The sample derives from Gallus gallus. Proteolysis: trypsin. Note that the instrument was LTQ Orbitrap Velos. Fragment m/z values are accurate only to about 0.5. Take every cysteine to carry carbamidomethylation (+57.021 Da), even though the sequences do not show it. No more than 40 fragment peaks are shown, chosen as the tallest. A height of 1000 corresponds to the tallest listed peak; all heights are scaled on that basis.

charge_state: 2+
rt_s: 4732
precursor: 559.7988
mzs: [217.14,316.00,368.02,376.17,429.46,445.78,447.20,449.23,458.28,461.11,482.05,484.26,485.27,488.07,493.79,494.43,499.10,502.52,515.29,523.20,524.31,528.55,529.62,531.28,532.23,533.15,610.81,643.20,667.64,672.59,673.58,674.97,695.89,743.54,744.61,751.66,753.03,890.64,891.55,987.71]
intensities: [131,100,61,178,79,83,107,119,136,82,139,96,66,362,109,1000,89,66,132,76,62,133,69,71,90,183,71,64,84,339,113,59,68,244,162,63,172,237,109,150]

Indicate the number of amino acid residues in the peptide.
Length: 10 residues.

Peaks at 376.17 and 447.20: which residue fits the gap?
Here the gap is 71.03, a match for alanine (A) with its residue mass of 71.04.

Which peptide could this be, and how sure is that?
* MPFALTPVDK - confident

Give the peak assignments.
y9^2+ = 494.43, y6 = 672.59, y7 = 743.54, y8 = 890.64, b3 = 376.17, y9 = 987.71, y4 = 458.28, y6 M+1 = 673.58, y8 M+1 = 891.55, b4 = 447.20, y8^2+ = 445.78, b4-H2O = 429.46

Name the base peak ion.
It is y9^2+ at m/z 494.43: the last 9 residues (PFALTPVDK), charge 2+.

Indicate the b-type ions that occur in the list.
b3 and b4.

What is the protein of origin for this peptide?
Uromodulin (UMOD, A0A8V0ZX78), residues 194 to 203; number of other genes with the same peptide: 1.

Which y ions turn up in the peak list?
y4, y6, y7, y8 and y9.